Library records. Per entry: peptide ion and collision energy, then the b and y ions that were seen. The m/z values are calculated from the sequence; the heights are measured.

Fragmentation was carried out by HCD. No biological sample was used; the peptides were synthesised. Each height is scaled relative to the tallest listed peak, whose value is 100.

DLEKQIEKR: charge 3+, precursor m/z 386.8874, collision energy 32
175.119 98 y1
229.118 22 b2
273.174 4 y4²⁺
303.214 67 y2
337.203 9 y5²⁺
358.161 4 b3
401.251 64 y6²⁺
432.257 100 y3
465.772 72 y7²⁺
486.256 5 b4
522.314 13 y8²⁺
545.341 87 y4
614.314 14 b5
673.399 81 y5
801.494 7 y6

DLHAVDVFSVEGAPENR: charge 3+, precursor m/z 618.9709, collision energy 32
175.119 7 y1
229.118 9 b2
258.132 30 y4²⁺
289.162 19 y2
293.651 2 y5²⁺
326.158 1 b6²⁺
366.177 13 b3
375.693 2 b7²⁺
386.683 1 y7²⁺
418.204 6 y3
436.217 1 y8²⁺
437.214 16 b4
449.227 2 b8²⁺
492.743 7 b9²⁺
515.257 71 y4
536.283 16 b5
542.277 1 b10²⁺
586.294 15 y5
606.798 1 b11²⁺
643.316 100 y6
651.310 32 b6
750.378 44 b7
772.358 55 y7
871.427 9 y8
897.446 13 b8
958.459 7 y9
984.479 14 b9
1083.547 1 b10
1105.527 1 y10
1269.611 1 b12
1340.648 1 b13

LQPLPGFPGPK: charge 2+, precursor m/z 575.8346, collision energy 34
147.113 26 y1
242.150 52 b2
244.166 26 y2
301.187 5 y3
339.203 6 b3
350.195 28 y7²⁺
398.240 58 y4
455.263 6 y9²⁺
545.308 5 y5
602.330 6 y6
699.382 100 y7
812.466 9 y8
909.519 68 y9

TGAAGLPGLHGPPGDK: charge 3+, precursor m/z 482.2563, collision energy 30
147.113 11 y1
159.076 44 b2
230.114 30 b3
262.140 2 y2
301.151 5 b4
319.161 2 y3
354.177 5 y7²⁺
358.172 3 b5
410.719 2 y8²⁺
416.214 5 y4
439.230 27 y9²⁺
471.256 3 b6
487.756 100 y10²⁺
513.267 10 y5
544.298 6 y11²⁺
563.804 1 b13²⁺
568.309 3 b7
570.288 16 y6
572.809 19 y12²⁺
608.328 23 y13²⁺
643.846 6 y14²⁺
672.357 7 y15²⁺
707.347 9 y7
877.453 25 y9
974.505 29 y10

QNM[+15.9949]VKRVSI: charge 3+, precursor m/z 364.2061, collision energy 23
132.102 29 y1
219.134 22 y2
243.109 2 b2
301.703 15 y5²⁺
309.157 5 b5²⁺
351.237 31 y6²⁺
424.755 40 y7²⁺
474.303 26 y4
480.258 42 b8²⁺
481.776 100 y8²⁺
602.398 22 y5
701.467 9 y6

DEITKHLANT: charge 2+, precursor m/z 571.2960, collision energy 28
120.066 12 y1
234.108 35 y2
245.077 100 b2
305.146 6 y3
358.161 18 b3
362.685 3 b6²⁺
392.719 5 y7²⁺
418.230 3 y4
419.227 11 b7²⁺
449.261 47 y8²⁺
454.745 18 b8²⁺
459.209 12 b4
511.767 58 b9²⁺
513.783 12 y9²⁺
555.289 14 y5
587.304 2 b5
683.383 20 y6
724.362 7 b6
784.431 59 y7
837.446 24 b7
897.515 22 y8
908.484 36 b8
1022.527 4 b9

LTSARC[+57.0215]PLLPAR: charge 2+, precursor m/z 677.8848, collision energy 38
175.119 100 y1
215.139 8 b2
246.156 5 y2
343.209 45 y3
393.700 4 b7²⁺
413.734 6 y7²⁺
456.293 8 y4
527.303 6 y9²⁺
529.309 18 b5
569.377 4 y5
570.819 6 y10²⁺
621.343 5 y11²⁺
666.430 63 y6
689.340 13 b6
786.393 5 b7
826.460 42 y7
899.477 29 b8
1012.561 52 b9
1180.651 19 b11

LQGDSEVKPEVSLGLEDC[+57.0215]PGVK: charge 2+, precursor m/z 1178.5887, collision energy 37
147.113 10 y1
242.150 32 b2
246.181 11 y2
299.171 6 b3
303.203 11 y3
400.255 100 y4
414.198 21 b4
501.230 5 b5
560.286 50 y5
630.273 13 b6
675.313 18 y6
729.341 9 b7
750.374 3 y14²⁺
804.356 18 y7
814.422 4 y15²⁺
841.436 3 b16²⁺
857.436 4 b8
917.440 7 y8
974.461 24 y9
1087.545 13 y10
1174.577 18 y11
1182.600 3 b11
1273.646 10 y12
1499.741 46 y14
1627.836 8 y15

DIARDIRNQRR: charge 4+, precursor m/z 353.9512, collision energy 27
175.119 3 y1
229.118 1 b2
230.143 1 y3²⁺
243.812 1 y5³⁺
281.507 100 y6³⁺
287.164 1 y4²⁺
300.155 1 b3
319.849 1 y7³⁺
395.562 2 y9³⁺
413.562 1 b10³⁺
421.757 1 y6²⁺
433.257 1 y10³⁺
456.257 6 b4
479.270 1 y7²⁺
571.283 28 b5

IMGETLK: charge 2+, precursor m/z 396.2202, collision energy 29
147.113 23 y1
245.132 5 b2
260.197 29 y2
339.678 1 y6²⁺
361.245 16 y3
490.287 3 y4
532.244 3 b5
547.309 92 y5
678.349 100 y6

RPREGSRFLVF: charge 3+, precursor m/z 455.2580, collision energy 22
166.086 100 y1
205.635 11 b3²⁺
254.161 5 b2
265.155 7 y2
270.156 10 b4²⁺
420.233 12 b7²⁺
555.806 14 y9²⁺
599.844 30 b10²⁺
604.333 31 y10²⁺
825.462 7 y7

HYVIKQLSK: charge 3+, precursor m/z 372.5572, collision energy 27
147.113 51 y1
234.145 44 y2
238.147 4 y4²⁺
301.130 75 b2
302.195 6 y5²⁺
347.229 37 y3
385.221 16 b6²⁺
400.198 100 b3
408.271 9 y7²⁺
441.763 11 b7²⁺
475.287 46 y4
485.279 25 b8²⁺
489.803 16 y8²⁺
513.282 67 b4
603.382 28 y5
641.377 15 b5
716.466 8 y6

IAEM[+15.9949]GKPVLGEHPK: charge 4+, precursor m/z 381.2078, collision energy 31
147.113 10 y1
185.128 12 b2
191.116 2 y3²⁺
244.166 70 y2
340.690 9 y6²⁺
381.224 19 y3
438.751 30 y8²⁺
470.247 3 y13³⁺
510.267 10 y4
531.309 10 y10²⁺
567.289 100 y5
604.826 39 y11²⁺
646.323 2 b6
669.348 6 y12²⁺
680.373 74 y6
779.441 10 y7
876.494 81 y8